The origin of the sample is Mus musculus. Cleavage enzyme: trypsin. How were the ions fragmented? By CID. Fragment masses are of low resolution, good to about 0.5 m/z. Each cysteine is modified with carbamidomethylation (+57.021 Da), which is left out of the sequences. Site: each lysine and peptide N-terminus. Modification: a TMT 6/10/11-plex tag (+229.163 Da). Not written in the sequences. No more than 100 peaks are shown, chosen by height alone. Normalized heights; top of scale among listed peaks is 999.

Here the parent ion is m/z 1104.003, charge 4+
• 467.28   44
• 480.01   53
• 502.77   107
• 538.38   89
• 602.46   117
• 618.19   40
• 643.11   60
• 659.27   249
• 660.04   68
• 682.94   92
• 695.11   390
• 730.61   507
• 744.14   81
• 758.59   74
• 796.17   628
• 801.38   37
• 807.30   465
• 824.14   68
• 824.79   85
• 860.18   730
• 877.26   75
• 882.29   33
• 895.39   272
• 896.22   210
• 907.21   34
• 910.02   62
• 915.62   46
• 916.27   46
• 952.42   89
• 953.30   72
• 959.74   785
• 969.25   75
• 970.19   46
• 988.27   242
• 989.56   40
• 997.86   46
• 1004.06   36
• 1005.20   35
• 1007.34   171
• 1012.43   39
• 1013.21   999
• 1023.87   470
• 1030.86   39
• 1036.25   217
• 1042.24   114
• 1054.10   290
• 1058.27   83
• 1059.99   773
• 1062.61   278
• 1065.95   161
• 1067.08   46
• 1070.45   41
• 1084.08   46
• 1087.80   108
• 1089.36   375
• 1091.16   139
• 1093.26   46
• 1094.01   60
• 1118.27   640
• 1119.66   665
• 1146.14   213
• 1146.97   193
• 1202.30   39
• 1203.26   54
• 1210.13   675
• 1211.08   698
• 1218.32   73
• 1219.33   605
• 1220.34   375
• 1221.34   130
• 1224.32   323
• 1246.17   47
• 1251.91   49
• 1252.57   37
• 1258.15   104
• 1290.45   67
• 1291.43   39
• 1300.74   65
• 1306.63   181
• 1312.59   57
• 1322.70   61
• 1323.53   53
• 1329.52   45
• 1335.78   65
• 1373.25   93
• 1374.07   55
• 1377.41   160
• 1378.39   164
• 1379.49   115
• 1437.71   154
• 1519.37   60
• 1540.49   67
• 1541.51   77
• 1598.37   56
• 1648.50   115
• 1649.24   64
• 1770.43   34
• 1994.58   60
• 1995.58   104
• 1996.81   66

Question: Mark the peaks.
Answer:
959.74	b17²⁺
860.18	b15²⁺
1210.13	b22²⁺
1118.27	y9
796.17	b13²⁺
1219.33	y10
730.61	b12²⁺
1023.87	b19²⁺
695.11	b11²⁺
1089.36	b20²⁺
1220.34	y10 13C
895.39	b16²⁺
659.27	b10²⁺ or b4-H2O
988.27	b18²⁺
1146.14	b21²⁺
1378.39	y12 13C
1377.41	y12
602.46	b9²⁺
1648.50	b30²⁺
502.77	b7²⁺
1373.25	b25²⁺
538.38	b8²⁺
824.79	b14²⁺
744.14	y6
1541.51	y13 13C
1290.45	y11
1540.49	y13
1300.74	b10-NH3
1322.70	b24²⁺
643.11	y5
480.01	y4
915.62	b6-H2O
467.28	b6²⁺
1291.43	y11 13C
907.21	y7

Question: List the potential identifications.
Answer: NPHVQQAAQNAAMGAAQGAMNQPQTQYSATPNYTYSNEM - 99%

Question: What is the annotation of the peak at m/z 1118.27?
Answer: The peak at m/z 1118.27 is y9: the last 9 residues (PNYTYSNEM), charge 1+.

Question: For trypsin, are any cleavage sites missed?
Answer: No missed sites.

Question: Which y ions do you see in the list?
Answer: y4, y5, y6, y7, y9, y10, y11, y12 and y13.